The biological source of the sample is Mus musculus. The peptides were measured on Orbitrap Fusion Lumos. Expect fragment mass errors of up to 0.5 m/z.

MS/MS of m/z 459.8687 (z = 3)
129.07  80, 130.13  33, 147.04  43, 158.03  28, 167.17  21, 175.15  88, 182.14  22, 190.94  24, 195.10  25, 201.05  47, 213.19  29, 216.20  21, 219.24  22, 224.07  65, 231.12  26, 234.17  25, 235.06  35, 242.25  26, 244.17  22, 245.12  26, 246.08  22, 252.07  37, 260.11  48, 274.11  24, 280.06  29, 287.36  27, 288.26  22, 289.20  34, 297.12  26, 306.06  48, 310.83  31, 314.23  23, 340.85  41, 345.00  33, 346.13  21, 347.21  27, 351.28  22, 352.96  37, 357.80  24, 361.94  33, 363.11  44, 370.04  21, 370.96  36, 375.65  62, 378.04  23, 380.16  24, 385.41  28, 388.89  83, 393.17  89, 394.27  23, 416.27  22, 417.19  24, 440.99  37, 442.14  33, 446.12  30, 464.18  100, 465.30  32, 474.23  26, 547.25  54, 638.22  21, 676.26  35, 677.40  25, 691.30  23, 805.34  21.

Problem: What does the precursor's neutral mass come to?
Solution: Using (m/z − 1.00728) × 3, the mass is 1376.584 Da.

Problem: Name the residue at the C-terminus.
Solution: Arginine, symbol R.

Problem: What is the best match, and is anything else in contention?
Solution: KNHEEEM[Oxidation]ASMR
Match probability: 99%
Close rivals: none

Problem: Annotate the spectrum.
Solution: 158.03 = y1-NH3+ | 175.15 = y1+ | 306.06 = y2+ | 370.96 = y6++ | 380.16 = b3+ | 393.17 = y3+ | 394.27 = y3+ isotope | 464.18 = y4+ | 465.30 = y4+ isotope | 638.22 = b5+

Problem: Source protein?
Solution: Keratin, type I cytoskeletal 14 (Krt14, Q61781), residues 257 to 267.

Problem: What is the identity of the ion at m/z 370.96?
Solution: It is y6++ at m/z 370.96: the last 6 residues (EMASMR), charge 2+.

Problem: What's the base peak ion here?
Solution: mz=464.18; ion=y4+; description=the last 4 residues (ASMR), charge 1+

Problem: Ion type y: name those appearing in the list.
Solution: y1, y2, y3, y4 and y6.